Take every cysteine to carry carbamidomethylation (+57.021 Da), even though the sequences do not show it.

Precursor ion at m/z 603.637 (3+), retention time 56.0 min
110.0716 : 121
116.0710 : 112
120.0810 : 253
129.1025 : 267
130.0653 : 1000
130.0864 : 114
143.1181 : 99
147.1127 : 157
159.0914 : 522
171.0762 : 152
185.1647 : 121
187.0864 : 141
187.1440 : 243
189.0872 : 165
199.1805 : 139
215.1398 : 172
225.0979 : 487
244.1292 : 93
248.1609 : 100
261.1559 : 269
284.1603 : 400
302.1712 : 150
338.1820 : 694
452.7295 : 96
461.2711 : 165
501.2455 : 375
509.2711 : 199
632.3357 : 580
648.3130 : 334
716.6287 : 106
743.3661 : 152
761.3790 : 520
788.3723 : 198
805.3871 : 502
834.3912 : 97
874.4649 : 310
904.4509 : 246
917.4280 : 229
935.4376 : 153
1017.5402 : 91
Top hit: SHLYFWTLEGNSLNK 99%
Modified residues: none | Elemental formula: C84H121N21O24 | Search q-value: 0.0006 | Protein's organism: Mus musculus | Observed mass: 1807.889 Da | Order taken from the database: S1-H2, G10-N11, S12-L13
Fragment assignments: 338.1820: b3+; 632.3357: y6+; 159.0914: immonium W; 761.3790: y7+; 225.0979: b2+; 501.2455: b4+; 648.3130: b5+; 874.4649: y8+; 261.1559: y2+; 129.1025: y1-H2O+; 120.0810: immonium F; 187.1440: int TL-CO; 917.4280: b7-H2O+; 215.1398: int TL; 461.2711: y4+; 147.1127: y1+; 935.4376: b7+; 743.3661: y7-H2O+; 110.0716: immonium H; 130.0864: y1-NH3+; 834.3912: b6+; 244.1292: y2-NH3+

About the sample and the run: The sample comes from Mus musculus. The protease here was trypsin. Fragmentation by HCD; spectra measured on Q Exactive.